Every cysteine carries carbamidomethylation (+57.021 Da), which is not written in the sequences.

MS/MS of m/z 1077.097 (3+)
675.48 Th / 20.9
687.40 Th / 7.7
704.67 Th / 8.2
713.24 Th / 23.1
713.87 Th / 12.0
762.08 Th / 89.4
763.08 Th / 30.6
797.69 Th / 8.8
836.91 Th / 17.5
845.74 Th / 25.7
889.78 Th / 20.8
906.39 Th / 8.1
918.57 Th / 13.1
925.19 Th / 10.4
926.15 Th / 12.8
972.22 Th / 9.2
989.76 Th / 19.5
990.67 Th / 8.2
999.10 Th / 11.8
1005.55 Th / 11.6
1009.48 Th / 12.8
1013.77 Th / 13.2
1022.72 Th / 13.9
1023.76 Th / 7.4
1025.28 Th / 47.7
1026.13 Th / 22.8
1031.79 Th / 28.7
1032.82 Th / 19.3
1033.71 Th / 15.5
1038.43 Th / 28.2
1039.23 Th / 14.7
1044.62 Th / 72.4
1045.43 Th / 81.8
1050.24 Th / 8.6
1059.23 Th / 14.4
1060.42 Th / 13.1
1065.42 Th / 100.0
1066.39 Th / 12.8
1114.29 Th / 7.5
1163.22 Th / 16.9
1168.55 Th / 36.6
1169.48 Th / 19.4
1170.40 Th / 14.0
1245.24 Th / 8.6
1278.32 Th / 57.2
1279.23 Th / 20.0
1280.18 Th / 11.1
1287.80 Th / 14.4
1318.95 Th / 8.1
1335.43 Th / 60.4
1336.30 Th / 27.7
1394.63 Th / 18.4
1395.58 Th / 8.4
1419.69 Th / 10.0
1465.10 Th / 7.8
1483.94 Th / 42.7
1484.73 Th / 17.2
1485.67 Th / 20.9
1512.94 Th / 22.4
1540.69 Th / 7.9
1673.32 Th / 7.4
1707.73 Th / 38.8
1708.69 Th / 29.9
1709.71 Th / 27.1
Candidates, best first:
1) GGEQADEGKS[+79.9663]EPEQPASAEAM[+15.9949]ETENPAEGST (confidence 98%)
Modifications: phosphorylation on S10 and oxidation on M21; Formula: C124H194N35O62PS; Theoretical neutral mass: 3228.2562 Da; Matched intensity: 47%; Neutral mass: 3228.269 Da
Annotated peaks: y7 = 675.48; b7 = 687.40; b14-H3PO4++ = 713.24; b14++ = 762.08; b16-H2O++ = 836.91; b17++ = 889.78; b18++ = 925.19; b19++ = 989.76; b20++ = 1025.28; prec-H3PO4+++ = 1044.62; b22-H3PO4++ = 1114.29; b22++ = 1163.22; b11 = 1168.55; b11 isotope = 1169.48; b24++ = 1278.32; y25-H3PO4++ = 1287.80; b25++ = 1335.43; b13 = 1394.63; b13 isotope = 1395.58; b28++ = 1483.94; y17 = 1707.73; y17 isotope = 1708.69

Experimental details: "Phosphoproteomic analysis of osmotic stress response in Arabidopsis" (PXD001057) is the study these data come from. This one is from Arabidopsis thaliana. The sample: strain: Columbia-0; genotype: wild type; time: 10 d growth, 5 min treatment; medium: modified Murashige and Skoog liquid medium with 1% sucrose; extract: soluble fraction, phosphopeptides enriched by TiO2; fraction: SCX fraction 4. The spectra were recorded on LTQ Orbitrap. Fragment masses are of low resolution, good to about 0.5 m/z.